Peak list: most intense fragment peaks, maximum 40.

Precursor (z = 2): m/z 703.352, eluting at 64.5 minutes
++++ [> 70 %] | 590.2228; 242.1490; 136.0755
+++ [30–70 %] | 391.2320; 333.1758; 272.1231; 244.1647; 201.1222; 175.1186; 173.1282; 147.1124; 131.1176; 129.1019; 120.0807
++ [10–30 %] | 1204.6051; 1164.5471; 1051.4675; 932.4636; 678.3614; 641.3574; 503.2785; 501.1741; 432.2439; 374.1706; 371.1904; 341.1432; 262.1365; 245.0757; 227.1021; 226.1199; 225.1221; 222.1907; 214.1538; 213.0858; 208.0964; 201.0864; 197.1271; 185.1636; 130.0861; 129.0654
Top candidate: IQIDEEGMVFPK 99%
Mods: none
Theoretical neutral mass: 1404.6959 Da
Protein match: Centromere protein P (Cenpp, Q9CZ92)
Location: 223-234
Peak identities: 242.1490 [b2] | 244.1647 [y2] | 129.1019 [y1-H2O] | 120.0807 [Imm-F] | 147.1124 [y1] | 391.2320 [y3] | 130.0861 [y1-NH3] | 225.1221 [b2-NH3] | 1164.5471 [y10] | 1051.4675 [y9] | 214.1538 [a2] | 678.3614 [y6]

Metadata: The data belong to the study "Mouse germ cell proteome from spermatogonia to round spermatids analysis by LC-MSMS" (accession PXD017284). Origin (species): Mus musculus. Sample details: material: male germ cells; fraction: fraction 1. The sample was digested using trypsin. The spectra come from Q Exactive HF, and fragmentation was by HCD.